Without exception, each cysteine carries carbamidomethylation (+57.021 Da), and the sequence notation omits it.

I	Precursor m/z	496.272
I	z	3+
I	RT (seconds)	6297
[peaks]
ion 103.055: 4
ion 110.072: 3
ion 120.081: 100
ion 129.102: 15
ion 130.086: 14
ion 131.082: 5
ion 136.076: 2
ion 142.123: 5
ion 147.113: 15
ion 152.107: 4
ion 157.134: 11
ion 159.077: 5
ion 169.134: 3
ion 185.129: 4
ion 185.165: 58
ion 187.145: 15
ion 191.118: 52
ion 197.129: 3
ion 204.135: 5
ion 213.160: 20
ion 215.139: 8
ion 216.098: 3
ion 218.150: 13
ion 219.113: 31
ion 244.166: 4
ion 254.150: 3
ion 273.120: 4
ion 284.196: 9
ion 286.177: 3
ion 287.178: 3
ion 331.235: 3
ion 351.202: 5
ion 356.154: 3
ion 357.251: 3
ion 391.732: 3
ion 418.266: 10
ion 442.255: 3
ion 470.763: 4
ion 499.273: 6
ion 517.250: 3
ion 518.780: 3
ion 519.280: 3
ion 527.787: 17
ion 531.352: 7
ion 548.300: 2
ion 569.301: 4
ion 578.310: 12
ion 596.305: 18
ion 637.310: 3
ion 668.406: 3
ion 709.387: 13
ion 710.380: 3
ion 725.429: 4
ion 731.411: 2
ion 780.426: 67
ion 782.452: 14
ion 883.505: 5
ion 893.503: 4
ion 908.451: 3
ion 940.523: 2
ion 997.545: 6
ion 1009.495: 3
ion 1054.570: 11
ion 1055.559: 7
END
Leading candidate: FALTGGGTGGHLSIAK (0.99)
Modifications: none
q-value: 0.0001
Protein's organism: Helicobacter pylori
Observed mass: 1485.794 Da
Stretches of unproven order: F1-A2
Fragment assignments: 147.113 (y1 +K), 218.150 (y2 +A), 331.235 (y3 +I), 418.266 (y4 +S), 531.352 (y5 +L), 668.406 (y6 +H), 725.429 (y7 +G), 782.452 (y8 +G), 391.732 (y8++), 883.505 (y9 +T), 442.255 (y9++), 940.523 (y10 +G), 470.763 (y10++), 997.545 (y11 +G), 499.273 (y11++), 1054.570 (y12 +G), 527.787 (y12++), 578.310 (y13++ +T), 219.113 (b2 +FA), 129.102 (y1-H2O), 130.086 (y1-NH3), 518.780 (y12-H2O++), 569.301 (y13-H2O++), 191.118 (a2), 131.082 (internal-TG-CO), 157.134 (internal-AL-CO), 159.077 (internal-TG), 185.129 (internal-AL), 187.145 (internal-LT-CO), 197.129 (internal-LT-H2O), 215.139 (internal-LT), 216.098 (internal-TGG), 273.120 (internal-TGGG), 286.177 (internal-ALT), 110.072 (immonium H), 120.081 (immonium F), 519.280 (y12-H2O++ isotope)

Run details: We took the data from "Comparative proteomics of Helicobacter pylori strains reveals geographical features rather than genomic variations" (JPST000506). Experimental condition: organism: Helicobacter pylori. Proteolytic enzyme: trypsin.